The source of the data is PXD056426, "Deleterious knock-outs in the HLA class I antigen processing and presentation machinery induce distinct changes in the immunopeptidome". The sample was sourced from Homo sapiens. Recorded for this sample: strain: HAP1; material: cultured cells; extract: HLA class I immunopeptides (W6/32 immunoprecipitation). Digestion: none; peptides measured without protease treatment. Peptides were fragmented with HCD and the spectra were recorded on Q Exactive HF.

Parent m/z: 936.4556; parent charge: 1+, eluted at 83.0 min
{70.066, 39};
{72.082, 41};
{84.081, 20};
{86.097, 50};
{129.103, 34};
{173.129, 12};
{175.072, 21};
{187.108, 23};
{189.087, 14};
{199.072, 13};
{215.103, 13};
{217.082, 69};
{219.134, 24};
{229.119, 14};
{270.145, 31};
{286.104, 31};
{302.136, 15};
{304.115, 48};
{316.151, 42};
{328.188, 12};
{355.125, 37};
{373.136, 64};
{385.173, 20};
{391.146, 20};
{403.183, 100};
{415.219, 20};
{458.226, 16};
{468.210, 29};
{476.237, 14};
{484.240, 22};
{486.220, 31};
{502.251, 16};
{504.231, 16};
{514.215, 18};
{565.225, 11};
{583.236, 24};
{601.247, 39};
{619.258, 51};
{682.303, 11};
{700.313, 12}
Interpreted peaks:
219.134  y2 +SL
217.082  b2 +SE
304.115  b3 +S
391.146  b4 +S
504.231  b5 +L
619.258  b6 +D
415.219  y4-H2O
373.136  b4-H2O
486.220  b5-H2O
601.247  b6-H2O
700.313  b7-H2O
189.087  a2
476.237  a5
175.072  int(SS)
187.108  int(VS)
215.103  int(DV)
229.119  int(LD)
302.136  int(DVS)
316.151  int(SLD)
328.188  int(LDV)
403.183  int(SSLD)
72.082  V immonium
86.097  L/I immonium
Top hit: SESSLDVSL - 0.99
Modified residues: none | Chemical formula: C38H65N9O18 | Error: +3.8 ppm | Cleavages seen: 6 of 8